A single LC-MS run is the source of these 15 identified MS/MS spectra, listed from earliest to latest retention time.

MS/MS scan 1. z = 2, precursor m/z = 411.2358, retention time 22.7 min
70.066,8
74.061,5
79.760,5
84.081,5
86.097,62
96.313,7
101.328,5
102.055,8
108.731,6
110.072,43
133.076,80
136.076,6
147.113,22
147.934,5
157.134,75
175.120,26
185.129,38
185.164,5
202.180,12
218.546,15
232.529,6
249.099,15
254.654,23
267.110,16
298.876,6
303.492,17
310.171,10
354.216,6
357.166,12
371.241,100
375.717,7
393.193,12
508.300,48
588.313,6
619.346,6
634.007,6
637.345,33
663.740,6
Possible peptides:
1. ALEHPVR (0.99)
Chemical formula: C36H60N12O10 | Theoretical neutral mass: 820.4555 Da
Interpreted peaks: y1 175.120, y3 371.241, y4 508.300, y4²⁺ 254.654, y5 637.345, y6²⁺ 375.717, b2 185.129, y3-NH3 354.216, y5-H2O²⁺ 310.171, a2 157.134, int EH-H2O 249.099, int EH 267.110, immonium P 70.066, immonium L/I 86.097, immonium E 102.055, immonium H 110.072

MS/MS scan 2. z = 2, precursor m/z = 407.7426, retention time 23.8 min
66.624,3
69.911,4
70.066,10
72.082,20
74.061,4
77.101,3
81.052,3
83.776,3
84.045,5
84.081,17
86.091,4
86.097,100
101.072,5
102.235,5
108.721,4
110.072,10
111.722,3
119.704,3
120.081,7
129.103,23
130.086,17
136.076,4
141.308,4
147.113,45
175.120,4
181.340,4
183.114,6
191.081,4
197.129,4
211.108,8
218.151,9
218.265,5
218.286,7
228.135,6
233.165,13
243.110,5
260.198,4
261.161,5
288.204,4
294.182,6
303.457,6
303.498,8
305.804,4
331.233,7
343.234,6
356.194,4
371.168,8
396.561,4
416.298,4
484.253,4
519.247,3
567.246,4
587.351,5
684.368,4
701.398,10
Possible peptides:
1. LNQQIAK (0.95)
Chemical formula: C35H63N11O11 | Theoretical neutral mass: 813.4709 Da
Interpreted peaks: y1 147.113, y2 218.151, y3 331.233, y5 587.351, y5²⁺ 294.182, y6 701.398, b2 228.135, b3 356.194, b4 484.253, y1-H2O 129.103, y1-NH3 130.086, y6-NH3 684.368, b2-NH3 211.108, int NQ 243.110, int NQQ 371.168, immonium Q-NH3 84.045, immonium K-NH3 84.081, immonium L/I 86.097, immonium Q 101.072

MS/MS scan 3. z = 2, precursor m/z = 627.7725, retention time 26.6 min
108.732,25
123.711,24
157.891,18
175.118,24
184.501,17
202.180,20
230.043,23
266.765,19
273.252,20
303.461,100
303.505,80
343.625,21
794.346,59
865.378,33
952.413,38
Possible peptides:
1. STNSAGDDFNAR (0.90)
Chemical formula: C49H75N17O22 | Theoretical neutral mass: 1253.5273 Da
Interpreted peaks: y1 175.118, y7 794.346, y8 865.378, y9 952.413

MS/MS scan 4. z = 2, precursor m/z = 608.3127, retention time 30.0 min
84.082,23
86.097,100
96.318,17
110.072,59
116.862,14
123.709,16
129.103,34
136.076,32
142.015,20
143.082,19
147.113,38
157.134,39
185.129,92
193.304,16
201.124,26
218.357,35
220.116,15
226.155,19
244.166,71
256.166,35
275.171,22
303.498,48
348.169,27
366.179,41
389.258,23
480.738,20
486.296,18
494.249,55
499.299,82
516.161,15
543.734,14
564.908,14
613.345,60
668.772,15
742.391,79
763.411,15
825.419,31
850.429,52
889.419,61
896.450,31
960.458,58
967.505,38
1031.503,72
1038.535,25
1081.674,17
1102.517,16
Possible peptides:
1. IAAAM[Oxidation]ENPNLR (0.99)
Chemical formula: C50H86N16O17S | Theoretical neutral mass: 1214.6078 Da
Interpreted peaks: y4 499.299, y5 613.345, y6 742.391, y7 889.419, y8 960.458, y8²⁺ 480.738, y9 1031.503, y10 1102.517, b2 185.129, b3 256.166, y7-CH4SO 825.419, y10-CH4SO 1038.535, a2 157.134, int AA 143.082, immonium L/I 86.097

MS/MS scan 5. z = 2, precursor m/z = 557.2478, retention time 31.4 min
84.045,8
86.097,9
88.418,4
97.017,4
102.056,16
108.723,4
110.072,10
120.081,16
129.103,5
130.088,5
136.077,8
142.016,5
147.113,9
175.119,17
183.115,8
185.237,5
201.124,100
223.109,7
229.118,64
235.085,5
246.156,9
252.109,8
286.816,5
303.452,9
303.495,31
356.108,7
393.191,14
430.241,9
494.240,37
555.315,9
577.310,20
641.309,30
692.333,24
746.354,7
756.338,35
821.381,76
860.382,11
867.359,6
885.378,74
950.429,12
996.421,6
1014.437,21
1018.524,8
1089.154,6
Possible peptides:
1. VEEDFTM[Oxidation]AR (0.99)
Chemical formula: C46H72N12O18S | Theoretical neutral mass: 1112.4808 Da
Interpreted peaks: y1 175.119, y2 246.156, y3 393.191, y4 494.240, y5 641.309, y6 756.338, y7 885.378, b2 229.118, y4-CH4SO 430.241, y5-CH4SO 577.310, y6-CH4SO 692.333, y7-CH4SO 821.381, y8-CH4SO 950.429, a2 201.124, immonium E-H2O 84.045, immonium E 102.056, immonium F 120.081

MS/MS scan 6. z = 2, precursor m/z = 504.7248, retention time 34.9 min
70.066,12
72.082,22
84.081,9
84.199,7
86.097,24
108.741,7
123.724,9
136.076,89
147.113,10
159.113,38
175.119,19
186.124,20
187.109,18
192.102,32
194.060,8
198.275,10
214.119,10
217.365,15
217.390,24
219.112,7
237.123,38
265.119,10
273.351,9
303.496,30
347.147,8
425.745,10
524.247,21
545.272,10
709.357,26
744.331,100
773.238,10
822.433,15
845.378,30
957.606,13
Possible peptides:
1. YTGYSFDR (0.98)
Chemical formula: C46H61N11O15 | Theoretical neutral mass: 1007.4349 Da
Interpreted peaks: y1 175.119, y4 524.247, y6 744.331, y7 845.378, b2 265.119, a2 237.123, immonium Y 136.076

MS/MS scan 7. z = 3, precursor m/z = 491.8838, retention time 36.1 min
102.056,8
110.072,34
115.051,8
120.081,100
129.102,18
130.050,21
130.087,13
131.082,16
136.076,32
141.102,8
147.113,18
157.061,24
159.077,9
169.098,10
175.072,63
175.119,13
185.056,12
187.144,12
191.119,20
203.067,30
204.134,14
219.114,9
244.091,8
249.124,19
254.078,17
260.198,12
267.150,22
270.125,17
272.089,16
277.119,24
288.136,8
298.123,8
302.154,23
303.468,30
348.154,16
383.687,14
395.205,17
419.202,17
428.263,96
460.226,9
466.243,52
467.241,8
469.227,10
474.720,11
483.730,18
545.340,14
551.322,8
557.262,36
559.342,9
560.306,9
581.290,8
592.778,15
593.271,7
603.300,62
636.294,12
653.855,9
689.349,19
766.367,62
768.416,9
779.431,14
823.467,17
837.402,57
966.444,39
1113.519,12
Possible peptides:
1. DSSAFEAYHAGYR (0.99)
Chemical formula: C65H88N18O22 | Theoretical neutral mass: 1472.6321 Da
Interpreted peaks: y1 175.119, y3 395.205, y4 466.243, y5 603.300, y5²⁺ 302.154, y6 766.367, y6²⁺ 383.687, y7 837.402, y7²⁺ 419.202, y8 966.444, y8²⁺ 483.730, y9 1113.519, y9²⁺ 557.262, y10²⁺ 592.778, y11²⁺ 636.294, b2 203.067, y8-H2O²⁺ 474.720, b2-H2O 185.056, b3-H2O 272.089, a2 175.072, int SA-CO 131.082, int SA 159.077, int AF-CO 191.119, int AF 219.114, int FE-CO 249.124, int FE 277.119, int AFE 348.154, immonium E 102.056, immonium H 110.072, immonium F 120.081, immonium Y 136.076

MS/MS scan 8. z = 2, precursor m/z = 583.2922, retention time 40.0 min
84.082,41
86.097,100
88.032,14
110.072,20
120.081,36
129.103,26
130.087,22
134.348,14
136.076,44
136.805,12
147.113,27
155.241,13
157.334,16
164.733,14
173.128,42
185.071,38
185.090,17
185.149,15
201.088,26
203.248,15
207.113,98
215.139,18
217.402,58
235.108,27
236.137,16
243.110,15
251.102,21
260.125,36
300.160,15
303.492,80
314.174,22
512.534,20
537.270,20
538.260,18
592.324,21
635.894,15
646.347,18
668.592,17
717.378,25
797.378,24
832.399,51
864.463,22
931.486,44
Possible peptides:
1. SFVDEQDVVK (0.90)
Chemical formula: C51H80N12O19 | Theoretical neutral mass: 1164.5663 Da
Interpreted peaks: y1 147.113, y6 717.378, y7 832.399, b2 235.108, y1-H2O 129.103, y1-NH3 130.087, a2 207.113, int DVV 314.174, immonium K-NH3 84.082, immonium F 120.081

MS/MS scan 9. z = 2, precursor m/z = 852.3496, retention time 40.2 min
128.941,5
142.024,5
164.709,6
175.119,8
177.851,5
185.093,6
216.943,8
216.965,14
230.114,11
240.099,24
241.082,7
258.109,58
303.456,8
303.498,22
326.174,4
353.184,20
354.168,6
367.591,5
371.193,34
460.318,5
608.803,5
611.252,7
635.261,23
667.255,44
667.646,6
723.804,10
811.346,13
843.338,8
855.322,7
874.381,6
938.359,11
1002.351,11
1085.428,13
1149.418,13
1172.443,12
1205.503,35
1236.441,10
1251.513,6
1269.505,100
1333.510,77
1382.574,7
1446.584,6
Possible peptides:
1. QEIPSFM[Oxidation]EDM[Oxidation]SSDR (0.99)
Chemical formula: C68H106N18O29S2 | Theoretical neutral mass: 1702.6815 Da
Interpreted peaks: y1 175.119, y5 611.252, y7 855.322, y8 1002.351, y9 1149.418, y10 1236.441, y11 1333.510, y11²⁺ 667.255, y12 1446.584, y12²⁺ 723.804, b2 258.109, b3 371.193, y8-CH4SO 938.359, y9-CH4SO 1085.428, y11-CH4SO 1269.505, y11-CH4SO²⁺ 635.261, b2-H2O 240.099, b2-NH3 241.082, b3-H2O 353.184, b3-NH3 354.168, a2 230.114, p-H2O²⁺ 843.338, int PS 185.093

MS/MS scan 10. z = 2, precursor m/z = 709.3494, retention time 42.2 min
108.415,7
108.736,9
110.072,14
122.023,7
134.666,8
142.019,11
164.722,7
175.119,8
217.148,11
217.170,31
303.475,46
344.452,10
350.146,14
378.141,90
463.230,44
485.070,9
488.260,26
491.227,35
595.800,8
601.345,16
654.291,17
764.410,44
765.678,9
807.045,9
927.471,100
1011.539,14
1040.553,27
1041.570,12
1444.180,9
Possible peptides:
1. [Gln->pyro-Glu]-QEHIYYIAGANR (0.99)
Chemical formula: C64H92N18O19 | Theoretical neutral mass: 1416.6786 Da
Interpreted peaks: y1 175.119, y5 488.260, y6 601.345, y7 764.410, y8 927.471, y9 1040.553, b3 378.141, b4 491.227, b5 654.291, a3 350.146, a4 463.230, immonium H 110.072

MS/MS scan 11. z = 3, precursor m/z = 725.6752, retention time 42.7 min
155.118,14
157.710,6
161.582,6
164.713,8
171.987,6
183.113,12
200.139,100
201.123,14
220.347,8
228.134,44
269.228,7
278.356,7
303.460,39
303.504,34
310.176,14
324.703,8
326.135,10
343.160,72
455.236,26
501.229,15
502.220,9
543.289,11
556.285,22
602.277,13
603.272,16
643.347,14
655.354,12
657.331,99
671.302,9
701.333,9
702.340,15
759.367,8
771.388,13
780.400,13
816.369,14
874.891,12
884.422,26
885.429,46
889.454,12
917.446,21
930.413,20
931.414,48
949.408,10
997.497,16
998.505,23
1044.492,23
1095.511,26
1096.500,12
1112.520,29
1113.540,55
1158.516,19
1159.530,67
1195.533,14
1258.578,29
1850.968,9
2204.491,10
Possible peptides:
1. VRDATNPYYDEAHSFVYK (0.90)
Chemical formula: C99H139N25O31 | Theoretical neutral mass: 2174.0069 Da
Interpreted peaks: y2 310.176, y5 643.347, y6 780.400, y9 1095.511, y10 1258.578, y15³⁺ 602.277, b5 543.289, b6 657.331, b8 917.446, b10 1195.533, b15-H2O²⁺ 874.891, a8 889.454

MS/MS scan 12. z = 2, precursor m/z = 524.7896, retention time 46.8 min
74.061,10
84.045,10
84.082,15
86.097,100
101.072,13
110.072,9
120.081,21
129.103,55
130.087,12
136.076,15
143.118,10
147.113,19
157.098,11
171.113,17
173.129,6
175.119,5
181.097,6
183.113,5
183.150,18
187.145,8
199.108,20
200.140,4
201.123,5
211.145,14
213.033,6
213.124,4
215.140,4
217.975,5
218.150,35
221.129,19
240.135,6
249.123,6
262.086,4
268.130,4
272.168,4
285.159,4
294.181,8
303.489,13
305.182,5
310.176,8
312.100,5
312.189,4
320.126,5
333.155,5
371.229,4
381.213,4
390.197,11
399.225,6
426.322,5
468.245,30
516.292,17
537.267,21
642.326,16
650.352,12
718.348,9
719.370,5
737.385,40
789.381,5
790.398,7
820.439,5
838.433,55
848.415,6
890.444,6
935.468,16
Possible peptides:
1. LPTSLFGDAK (0.99)
Chemical formula: C48H77N11O15 | Theoretical neutral mass: 1047.5601 Da
Interpreted peaks: y1 147.113, y2 218.150, y4 390.197, y5 537.267, y6 650.352, y7 737.385, y8 838.433, y9²⁺ 468.245, b2 211.145, b3 312.189, b4 399.225, y1-H2O 129.103, y1-NH3 130.087, y2-H2O 200.140, y2-NH3 201.123, y7-H2O 719.370, b3-H2O 294.181, b4-H2O 381.213, a2 183.150, a4 371.229, int PT-CO 171.113, int PT-H2O 181.097, int PT 199.108, int FGD 320.126, immonium T 74.061, immonium K-NH3 84.082, immonium L/I 86.097, immonium F 120.081

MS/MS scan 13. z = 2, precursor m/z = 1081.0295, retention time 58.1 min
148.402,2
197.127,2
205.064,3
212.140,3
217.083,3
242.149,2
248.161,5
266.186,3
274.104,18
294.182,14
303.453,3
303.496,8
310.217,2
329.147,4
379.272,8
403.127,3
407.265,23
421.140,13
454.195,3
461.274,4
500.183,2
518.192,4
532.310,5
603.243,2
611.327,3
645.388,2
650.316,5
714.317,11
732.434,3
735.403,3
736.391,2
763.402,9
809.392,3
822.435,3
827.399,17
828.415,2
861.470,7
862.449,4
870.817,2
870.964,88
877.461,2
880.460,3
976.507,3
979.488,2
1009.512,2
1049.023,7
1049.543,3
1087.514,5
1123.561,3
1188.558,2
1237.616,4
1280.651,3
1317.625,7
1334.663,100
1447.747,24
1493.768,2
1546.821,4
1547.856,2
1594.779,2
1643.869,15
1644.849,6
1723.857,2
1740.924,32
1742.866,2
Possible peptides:
1. SEGM[Oxidation]PPVIPNFDESLANVTK (0.99)
Chemical formula: C94H149N23O33S | Theoretical neutral mass: 2160.0409 Da
Interpreted peaks: y2 248.161, y4 461.274, y5 532.310, y6 645.388, y7 732.434, y8 861.470, y9 976.507, y10 1123.561, y11 1237.616, y12 1334.663, y13 1447.747, y14 1546.821, y15 1643.869, y15²⁺ 822.435, y16 1740.924, y16²⁺ 870.964, b2 217.083, b3 274.104, b4 421.140, b5 518.192, b7 714.317, b8 827.399, y12-NH3 1317.625, y16-NH3²⁺ 862.449, b4-H2O 403.127, b5-CH4SO 454.195, b5-H2O 500.183, b7-CH4SO 650.316, b8-CH4SO 763.402, b8-H2O 809.392, int PV 197.127, int GM[Oxidation] 205.064, int PPV 294.182, int PPVI 407.265, int PNFDE 603.243

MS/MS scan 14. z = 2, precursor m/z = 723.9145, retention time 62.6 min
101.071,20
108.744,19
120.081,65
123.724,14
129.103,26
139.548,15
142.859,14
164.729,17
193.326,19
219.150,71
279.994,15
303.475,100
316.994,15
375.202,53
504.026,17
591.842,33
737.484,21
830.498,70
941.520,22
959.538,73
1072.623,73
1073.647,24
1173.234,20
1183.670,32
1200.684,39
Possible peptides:
1. FVQLESLQELLK (0.90)
Chemical formula: C67H111N15O20 | Theoretical neutral mass: 1445.8130 Da
Interpreted peaks: y7 830.498, y8 959.538, y9 1072.623, y10 1200.684, b3 375.202, y1-H2O 129.103, y8-H2O 941.520, y10-H2O²⁺ 591.842, a2 219.150, immonium Q 101.071, immonium F 120.081

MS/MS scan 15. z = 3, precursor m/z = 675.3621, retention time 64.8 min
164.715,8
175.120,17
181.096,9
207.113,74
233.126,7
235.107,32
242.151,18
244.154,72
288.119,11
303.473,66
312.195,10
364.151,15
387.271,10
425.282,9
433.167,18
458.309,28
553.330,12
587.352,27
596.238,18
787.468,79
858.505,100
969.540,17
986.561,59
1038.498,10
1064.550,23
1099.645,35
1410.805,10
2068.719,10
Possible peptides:
1. SFESYPTILQALSEAIVR (0.99)
Chemical formula: C92H146N22O29 | Theoretical neutral mass: 2023.0626 Da
Interpreted peaks: y1 175.120, y3 387.271, y4 458.309, y5 587.352, y7 787.468, y8 858.505, y9 986.561, y10 1099.645, b2 235.107, b3 364.151, y9-NH3 969.540, b4-H2O 433.167, b5-H2O 596.238, a2 207.113, int LQ 242.151, int SEA 288.119, int PTILQ 553.330

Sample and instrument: Derived from Drosophila melanogaster. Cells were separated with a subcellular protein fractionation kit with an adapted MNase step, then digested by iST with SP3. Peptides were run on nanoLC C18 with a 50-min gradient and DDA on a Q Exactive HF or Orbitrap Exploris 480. Recorded for this sample: material: cultured cells; medium: Schneider's Drosophila medium; time: 48 h. Digested with trypsin. The spectra come from Q Exactive HF, and fragmentation was by HCD.